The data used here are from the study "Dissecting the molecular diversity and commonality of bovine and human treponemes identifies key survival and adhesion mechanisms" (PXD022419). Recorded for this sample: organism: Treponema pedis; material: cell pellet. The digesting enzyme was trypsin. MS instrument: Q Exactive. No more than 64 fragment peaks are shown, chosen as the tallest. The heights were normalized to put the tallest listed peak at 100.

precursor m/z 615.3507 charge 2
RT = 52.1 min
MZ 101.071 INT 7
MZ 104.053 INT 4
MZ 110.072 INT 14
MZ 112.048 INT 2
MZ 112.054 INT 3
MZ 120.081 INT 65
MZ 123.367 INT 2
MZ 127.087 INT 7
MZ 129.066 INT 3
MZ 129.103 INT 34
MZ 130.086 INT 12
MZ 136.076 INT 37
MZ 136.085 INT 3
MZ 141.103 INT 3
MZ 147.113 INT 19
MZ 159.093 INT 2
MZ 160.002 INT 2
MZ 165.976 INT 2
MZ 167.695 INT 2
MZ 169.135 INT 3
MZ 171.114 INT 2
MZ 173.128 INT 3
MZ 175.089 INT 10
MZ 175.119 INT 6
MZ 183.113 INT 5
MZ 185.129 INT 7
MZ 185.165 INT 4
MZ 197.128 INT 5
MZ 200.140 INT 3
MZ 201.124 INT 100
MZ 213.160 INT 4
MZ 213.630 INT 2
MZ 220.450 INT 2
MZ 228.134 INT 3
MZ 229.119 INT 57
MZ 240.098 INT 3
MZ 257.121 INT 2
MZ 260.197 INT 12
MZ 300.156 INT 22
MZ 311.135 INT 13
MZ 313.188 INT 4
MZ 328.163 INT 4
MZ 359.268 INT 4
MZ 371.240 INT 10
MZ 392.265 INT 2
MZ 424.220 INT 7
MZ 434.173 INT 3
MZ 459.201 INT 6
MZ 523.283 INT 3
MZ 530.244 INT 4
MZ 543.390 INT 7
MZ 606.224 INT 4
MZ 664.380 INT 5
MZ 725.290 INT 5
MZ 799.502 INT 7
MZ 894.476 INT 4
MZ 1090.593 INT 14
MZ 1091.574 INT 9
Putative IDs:
- DLAMQQALVLK - 0.99
Modified residues: none
Monoisotopic mass: 1228.6849 Da
Precursor mass error: +1.5 ppm
Share of listed intensity explained: 53%
Bonds covered: 7 of 10
Source protein: Dihydrolipoyl dehydrogenase (lpdA, S5ZZX2)
Location: 205-215
Observed mass: 1228.687 Da
Residues whose order the peaks leave open: D1-L2, A7-L8
Peak identities: 147.113: y1, 260.197: y2, 359.268: y3, 543.390: y5, 799.502: y7, 229.119: b2, 300.156: b3, 129.103: y1-H2O, 130.086: y1-NH3, 201.124: a2, 185.129: int LA, 185.165: int LV-CO, 213.160: int LV, 313.188: int QAL, 328.163: int QQA, 459.201: int AMQQ, 101.071: imm(Q), 104.053: imm(M)